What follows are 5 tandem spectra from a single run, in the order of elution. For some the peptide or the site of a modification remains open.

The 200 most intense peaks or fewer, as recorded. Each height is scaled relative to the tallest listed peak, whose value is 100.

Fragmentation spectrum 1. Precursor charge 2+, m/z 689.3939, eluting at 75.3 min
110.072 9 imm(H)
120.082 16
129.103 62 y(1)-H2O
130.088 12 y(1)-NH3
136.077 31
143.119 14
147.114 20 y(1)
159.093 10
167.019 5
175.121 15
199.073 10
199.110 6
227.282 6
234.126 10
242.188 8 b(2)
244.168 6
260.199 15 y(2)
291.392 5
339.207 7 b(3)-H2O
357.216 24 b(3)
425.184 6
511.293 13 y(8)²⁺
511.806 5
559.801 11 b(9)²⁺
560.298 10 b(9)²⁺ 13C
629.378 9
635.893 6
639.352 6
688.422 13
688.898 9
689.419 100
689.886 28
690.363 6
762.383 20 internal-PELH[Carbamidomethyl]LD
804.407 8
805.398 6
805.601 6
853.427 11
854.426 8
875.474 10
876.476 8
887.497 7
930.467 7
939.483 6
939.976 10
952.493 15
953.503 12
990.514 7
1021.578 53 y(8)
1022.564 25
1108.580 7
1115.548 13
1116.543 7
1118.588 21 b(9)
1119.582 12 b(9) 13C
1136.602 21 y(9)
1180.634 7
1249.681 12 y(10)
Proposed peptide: KLDPELH[Carbamidomethyl]LDIK
Probability correct: 40%
Close rivals: KLDPE[Carbamidomethyl]LHLDIK (confidence 20%); KLDPELHLD[Carbamidomethyl]IK (confidence 10%)
Same sequence; the site is what is uncertain.
Observed mass: 1376.773 Da

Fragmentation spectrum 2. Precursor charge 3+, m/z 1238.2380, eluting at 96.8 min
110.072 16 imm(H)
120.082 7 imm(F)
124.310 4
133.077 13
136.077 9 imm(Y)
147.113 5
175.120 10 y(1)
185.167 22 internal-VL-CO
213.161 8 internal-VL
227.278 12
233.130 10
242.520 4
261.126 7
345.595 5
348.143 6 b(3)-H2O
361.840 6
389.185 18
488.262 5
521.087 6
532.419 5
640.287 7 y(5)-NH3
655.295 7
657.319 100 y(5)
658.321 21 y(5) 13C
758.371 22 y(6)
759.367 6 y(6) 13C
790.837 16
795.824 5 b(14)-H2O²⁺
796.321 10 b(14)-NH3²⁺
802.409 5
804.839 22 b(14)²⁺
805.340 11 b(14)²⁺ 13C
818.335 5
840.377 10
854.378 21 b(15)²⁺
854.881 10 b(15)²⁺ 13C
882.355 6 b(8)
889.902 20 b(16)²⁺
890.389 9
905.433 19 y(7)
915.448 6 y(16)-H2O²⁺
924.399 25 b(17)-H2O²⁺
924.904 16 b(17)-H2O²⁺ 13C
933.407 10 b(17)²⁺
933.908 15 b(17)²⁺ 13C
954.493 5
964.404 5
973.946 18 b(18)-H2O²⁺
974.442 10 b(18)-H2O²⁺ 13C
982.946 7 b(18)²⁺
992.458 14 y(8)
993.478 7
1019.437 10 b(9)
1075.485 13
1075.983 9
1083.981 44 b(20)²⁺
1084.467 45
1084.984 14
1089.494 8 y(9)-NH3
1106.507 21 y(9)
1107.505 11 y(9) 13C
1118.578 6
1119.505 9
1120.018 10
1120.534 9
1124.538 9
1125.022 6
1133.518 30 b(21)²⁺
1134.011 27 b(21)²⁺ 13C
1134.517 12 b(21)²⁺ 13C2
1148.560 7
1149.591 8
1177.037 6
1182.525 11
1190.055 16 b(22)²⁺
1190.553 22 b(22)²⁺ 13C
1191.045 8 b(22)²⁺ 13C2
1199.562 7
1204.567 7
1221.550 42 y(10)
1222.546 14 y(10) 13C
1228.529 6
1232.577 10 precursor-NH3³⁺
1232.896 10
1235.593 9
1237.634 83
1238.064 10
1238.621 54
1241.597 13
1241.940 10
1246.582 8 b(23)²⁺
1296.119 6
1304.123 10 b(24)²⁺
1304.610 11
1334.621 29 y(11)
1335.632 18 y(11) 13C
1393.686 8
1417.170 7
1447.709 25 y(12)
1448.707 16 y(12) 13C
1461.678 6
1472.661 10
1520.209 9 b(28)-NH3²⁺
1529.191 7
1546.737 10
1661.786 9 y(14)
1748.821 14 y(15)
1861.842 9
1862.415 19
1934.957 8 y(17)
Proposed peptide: MSFSSNLN[Deamidated]HYGMTHVASVSDVLLDNSFTPPC[Carbamidomethyl]QR
Probability correct: 55%
Close rivals: MSFSSN[Deamidated]LNHYGMTHVASVSDVLLDNSFTPPC[Carbamidomethyl]QR (confidence 40%)
Same sequence; the site is what is uncertain.
Protein: Acetyl-CoA carboxylase 1 (ACACA, Q13085); Protein positions: 1200-1232; Observed mass: 3711.692 Da

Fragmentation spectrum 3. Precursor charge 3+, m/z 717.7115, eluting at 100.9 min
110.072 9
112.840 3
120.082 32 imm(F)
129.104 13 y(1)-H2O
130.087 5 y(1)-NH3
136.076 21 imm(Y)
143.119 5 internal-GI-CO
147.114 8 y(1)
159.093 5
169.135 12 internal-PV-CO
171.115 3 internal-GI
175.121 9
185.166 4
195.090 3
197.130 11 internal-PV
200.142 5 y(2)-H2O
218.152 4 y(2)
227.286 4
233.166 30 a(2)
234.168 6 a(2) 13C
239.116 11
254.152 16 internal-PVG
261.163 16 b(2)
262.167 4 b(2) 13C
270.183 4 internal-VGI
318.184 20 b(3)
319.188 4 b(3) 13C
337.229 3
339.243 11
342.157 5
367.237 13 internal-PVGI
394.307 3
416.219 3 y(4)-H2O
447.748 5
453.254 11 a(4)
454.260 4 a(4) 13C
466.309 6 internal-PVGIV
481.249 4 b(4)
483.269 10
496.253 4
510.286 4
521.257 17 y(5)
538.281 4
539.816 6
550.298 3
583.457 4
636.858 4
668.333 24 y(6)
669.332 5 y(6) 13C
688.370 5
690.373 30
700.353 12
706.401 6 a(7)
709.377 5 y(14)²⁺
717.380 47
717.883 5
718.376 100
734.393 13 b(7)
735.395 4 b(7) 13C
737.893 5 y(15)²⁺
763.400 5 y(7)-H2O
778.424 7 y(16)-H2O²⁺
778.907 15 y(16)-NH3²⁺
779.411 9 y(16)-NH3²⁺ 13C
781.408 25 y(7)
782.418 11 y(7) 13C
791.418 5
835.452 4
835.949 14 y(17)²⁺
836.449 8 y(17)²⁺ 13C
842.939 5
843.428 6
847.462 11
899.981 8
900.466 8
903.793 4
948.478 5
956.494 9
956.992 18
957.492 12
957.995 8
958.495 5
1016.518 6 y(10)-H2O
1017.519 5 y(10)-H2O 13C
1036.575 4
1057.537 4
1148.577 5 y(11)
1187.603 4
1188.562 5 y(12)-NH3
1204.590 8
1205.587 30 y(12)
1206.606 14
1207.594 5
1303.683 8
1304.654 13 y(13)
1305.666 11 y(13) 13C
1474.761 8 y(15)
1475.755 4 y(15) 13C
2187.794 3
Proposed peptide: IFGYPVGIVGNN[Ammonia-loss]GVLFSESAK
Probability correct: 45%
Close rivals: IFGYPVGIVGN[Ammonia-loss]NGVLFSESAK (confidence 25%)
Same sequence; the site is what is uncertain.
Observed mass: 2150.113 Da

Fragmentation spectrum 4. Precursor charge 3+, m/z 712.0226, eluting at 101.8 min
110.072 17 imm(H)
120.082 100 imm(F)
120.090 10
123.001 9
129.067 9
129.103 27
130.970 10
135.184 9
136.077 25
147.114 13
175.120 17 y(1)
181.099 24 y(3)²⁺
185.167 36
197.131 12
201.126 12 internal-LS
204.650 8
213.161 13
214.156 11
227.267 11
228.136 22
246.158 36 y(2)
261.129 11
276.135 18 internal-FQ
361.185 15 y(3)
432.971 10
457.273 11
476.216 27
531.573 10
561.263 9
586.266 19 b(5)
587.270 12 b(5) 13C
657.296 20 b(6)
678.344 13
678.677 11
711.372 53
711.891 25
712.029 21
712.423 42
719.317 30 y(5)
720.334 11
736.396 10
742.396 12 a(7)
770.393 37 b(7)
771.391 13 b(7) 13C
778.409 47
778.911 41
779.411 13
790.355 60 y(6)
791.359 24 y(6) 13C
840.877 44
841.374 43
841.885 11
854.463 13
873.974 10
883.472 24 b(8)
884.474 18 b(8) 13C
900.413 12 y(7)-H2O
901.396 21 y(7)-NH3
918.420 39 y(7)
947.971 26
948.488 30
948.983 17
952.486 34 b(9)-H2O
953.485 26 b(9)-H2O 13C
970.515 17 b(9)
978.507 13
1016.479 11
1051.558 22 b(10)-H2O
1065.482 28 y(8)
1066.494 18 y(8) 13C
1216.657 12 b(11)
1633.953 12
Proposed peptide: FSDHVALLSVFQAWD[Carbamidomethyl]DAR
Probability correct: 40%
Observed mass: 2133.046 Da

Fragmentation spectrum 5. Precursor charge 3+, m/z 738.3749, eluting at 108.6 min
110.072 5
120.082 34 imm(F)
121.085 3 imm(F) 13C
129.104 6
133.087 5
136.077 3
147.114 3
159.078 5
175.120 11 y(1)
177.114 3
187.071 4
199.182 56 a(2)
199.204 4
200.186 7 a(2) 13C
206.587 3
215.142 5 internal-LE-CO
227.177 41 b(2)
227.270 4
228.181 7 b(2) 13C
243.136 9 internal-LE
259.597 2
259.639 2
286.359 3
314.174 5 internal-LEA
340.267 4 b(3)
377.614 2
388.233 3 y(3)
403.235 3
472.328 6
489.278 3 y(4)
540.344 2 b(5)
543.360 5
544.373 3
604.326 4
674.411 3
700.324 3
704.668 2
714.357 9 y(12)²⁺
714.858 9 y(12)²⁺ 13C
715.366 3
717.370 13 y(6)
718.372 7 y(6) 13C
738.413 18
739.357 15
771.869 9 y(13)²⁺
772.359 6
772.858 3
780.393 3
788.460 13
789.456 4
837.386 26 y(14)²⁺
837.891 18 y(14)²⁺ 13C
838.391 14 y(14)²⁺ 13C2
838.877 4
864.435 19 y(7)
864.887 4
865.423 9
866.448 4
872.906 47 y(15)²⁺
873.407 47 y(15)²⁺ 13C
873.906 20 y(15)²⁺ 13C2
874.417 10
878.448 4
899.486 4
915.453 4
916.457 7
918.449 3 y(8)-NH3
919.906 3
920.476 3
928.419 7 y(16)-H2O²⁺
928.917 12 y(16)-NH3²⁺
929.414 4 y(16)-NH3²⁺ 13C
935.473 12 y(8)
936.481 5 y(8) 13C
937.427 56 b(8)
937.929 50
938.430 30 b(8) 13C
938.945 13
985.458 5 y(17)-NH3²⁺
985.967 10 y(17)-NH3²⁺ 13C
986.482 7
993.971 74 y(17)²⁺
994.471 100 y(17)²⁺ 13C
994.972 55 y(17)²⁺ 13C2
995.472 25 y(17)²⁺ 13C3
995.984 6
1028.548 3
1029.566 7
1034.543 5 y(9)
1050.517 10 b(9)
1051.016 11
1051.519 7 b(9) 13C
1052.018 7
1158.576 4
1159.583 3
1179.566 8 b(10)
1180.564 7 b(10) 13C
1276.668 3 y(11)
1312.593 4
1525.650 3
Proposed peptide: LLLEAMDELEVAFNNTNVR with a sodium ion in place of a proton (+21.982 Da); the site is not settled
Probability correct: 90%
Protein: Acetyl-CoA carboxylase 1 (ACACA, Q13085); Protein positions: 1449-1467; Observed mass: 2212.103 Da

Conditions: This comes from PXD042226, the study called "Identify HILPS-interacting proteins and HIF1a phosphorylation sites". Species sampled: Homo sapiens. Conditions of this sample: material: RNA pull-down eluate; treatment: bait: biotinylated sense HILPS RNA. Cleaved with trypsin. MS/MS on Q Exactive, fragmentation by HCD.